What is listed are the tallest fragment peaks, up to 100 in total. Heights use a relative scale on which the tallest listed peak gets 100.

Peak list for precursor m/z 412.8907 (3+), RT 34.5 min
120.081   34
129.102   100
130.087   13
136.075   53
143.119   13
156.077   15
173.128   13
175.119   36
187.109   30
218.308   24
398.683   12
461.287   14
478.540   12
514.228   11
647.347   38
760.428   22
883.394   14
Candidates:
- VYDVIGEGKTR (strong, 90%)
Chemical formula: C54H89N15O18 | Monoisotopic mass: 1235.6510 Da | Explained intensity: 36% | Bond coverage: 4 of 10 | Cleavage: one end was not made by the enzyme
Peak identities:
175.119 y1
461.287 y4
760.428 y7
647.347 b6
136.075 immonium Y

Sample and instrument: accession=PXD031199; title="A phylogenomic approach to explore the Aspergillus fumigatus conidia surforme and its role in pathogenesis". The sample: material: conidial surface peptides (trypsin shaving); medium: potato dextrose agar. The peptides come from proteins digested with trypsin. Recorded on Q Exactive HF.